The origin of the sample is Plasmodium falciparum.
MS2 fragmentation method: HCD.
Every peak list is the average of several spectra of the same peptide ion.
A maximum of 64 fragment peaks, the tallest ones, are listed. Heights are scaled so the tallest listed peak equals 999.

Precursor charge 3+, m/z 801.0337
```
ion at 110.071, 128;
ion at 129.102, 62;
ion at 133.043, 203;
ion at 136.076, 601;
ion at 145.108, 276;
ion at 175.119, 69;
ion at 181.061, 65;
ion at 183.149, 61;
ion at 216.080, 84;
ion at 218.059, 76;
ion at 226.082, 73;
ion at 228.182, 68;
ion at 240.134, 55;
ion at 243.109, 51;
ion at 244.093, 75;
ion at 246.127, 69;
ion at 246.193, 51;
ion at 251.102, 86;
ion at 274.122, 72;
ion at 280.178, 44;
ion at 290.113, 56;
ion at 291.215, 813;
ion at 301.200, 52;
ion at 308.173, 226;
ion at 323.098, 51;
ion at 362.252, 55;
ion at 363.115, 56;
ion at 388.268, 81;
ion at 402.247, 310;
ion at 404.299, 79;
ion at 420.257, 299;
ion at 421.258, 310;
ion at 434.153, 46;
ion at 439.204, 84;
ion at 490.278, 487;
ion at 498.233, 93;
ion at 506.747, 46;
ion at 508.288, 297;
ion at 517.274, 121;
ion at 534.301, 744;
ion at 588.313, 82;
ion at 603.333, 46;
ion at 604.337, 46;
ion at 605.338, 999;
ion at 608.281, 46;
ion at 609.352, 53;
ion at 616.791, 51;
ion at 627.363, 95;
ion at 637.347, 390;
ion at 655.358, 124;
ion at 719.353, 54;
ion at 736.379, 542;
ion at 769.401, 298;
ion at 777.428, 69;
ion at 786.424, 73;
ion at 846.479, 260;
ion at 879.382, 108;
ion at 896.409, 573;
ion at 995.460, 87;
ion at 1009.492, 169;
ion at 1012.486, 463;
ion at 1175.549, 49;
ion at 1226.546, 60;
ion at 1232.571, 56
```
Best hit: [iTRAQ4plex]-YISFNQDYGC[Carbamidomethyl]LC[Carbamidomethyl]MANEK[iTRAQ4plex]
Estimated confidence: very high, 99%
Modified residues: an iTRAQ 4-plex tag on the N-terminus, carbamidomethylation on C10, carbamidomethylation on C12 and an iTRAQ 4-plex tag on K17
Elemental formula: C98[13C]6H157N25[15N]2O32S3
Share of listed intensity explained: 82%
Order not fixed by the main ion series: Q6-D7
Annotated peaks: {"immonium C(cam)": 133.043, "immonium Y": 136.076, "whole tag": 145.108, "internal GC[Carbamidomethyl]": 218.059, "internal NQ": 243.109, "internal QD": 244.093, "internal C[Carbamidomethyl]L-28": 246.127, "internal C[Carbamidomethyl]L": 274.122, "a1": 280.178, "y1": 291.215, "b1": 308.173, "internal C[Carbamidomethyl]MA": 363.115, "y2-18": 402.247, "y2": 420.257, "b2": 421.258, "internal C[Carbamidomethyl]LC[Carbamidomethyl]": 434.153, "b3-18": 490.278, "b3": 508.288, "y3-17": 517.274, "y3": 534.301, "y4-17": 588.313, "y4": 605.338, "a4": 627.363, "b4-18": 637.347, "b4": 655.358, "y5-17": 719.353, "y5": 736.379, "b5": 769.401, "y6-17": 879.382, "y6": 896.409, "b7-17": 995.460, "y7": 1009.492, "b7": 1012.486, "b8": 1175.549, "y9": 1226.546, "b9": 1232.571}